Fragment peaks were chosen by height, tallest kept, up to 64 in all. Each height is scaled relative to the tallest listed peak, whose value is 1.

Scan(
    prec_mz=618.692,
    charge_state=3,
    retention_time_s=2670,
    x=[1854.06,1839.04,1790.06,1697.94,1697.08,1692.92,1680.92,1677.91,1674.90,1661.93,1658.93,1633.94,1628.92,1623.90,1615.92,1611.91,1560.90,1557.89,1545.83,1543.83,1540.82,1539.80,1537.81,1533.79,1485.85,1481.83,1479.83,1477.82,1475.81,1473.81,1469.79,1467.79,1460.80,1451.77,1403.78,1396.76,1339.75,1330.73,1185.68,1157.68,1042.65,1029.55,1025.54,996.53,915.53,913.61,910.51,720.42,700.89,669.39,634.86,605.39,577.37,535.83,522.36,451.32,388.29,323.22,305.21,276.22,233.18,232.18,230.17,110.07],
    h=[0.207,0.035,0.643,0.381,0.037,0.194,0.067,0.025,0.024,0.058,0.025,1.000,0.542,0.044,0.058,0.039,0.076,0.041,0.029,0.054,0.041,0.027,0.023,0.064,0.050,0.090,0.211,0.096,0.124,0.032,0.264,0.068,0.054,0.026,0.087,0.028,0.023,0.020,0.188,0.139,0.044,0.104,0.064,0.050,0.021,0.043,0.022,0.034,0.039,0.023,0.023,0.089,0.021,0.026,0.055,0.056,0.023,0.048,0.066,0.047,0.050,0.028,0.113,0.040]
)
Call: (tmtpro)-GK(tmtpro)FEDM(ox)AK(tmtpro)
Confidence: strong
Next best: none close
Modifications: a TMTpro tag on the N-terminus, a TMTpro tag on K2, oxidation on M6 and a TMTpro tag on K8
Intensity explained: 18%
Backbone bonds with an ion: 4 of 7
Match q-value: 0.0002
Order taken from the database: G1-E4
What each peak is: {"y1": 451.32, "y2": 522.36, "y3": 669.39, "b4(2+)": 535.83, "b5": 1185.68, "y3-CH4SO": 605.39, "y4-CH4SO": 720.42, "y6-CH4SO": 996.53, "y7-NH3": 1475.81, "b7-CH4SO": 1339.75, "a3": 913.61, "a5": 1157.68, "parent": 1854.06, "whole tag": 305.21}

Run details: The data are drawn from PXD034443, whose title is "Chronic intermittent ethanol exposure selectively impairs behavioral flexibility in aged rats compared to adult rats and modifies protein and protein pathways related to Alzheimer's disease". The sample derives from Rattus norvegicus. Conditions of this sample: material: hippocampus; time: young adult (8 weeks old at start); tmt mix: ethanol gavage and water gavage rats; fraction: 9. Digestion protease: trypsin. For these measurements the instrument was Q Exactive HF.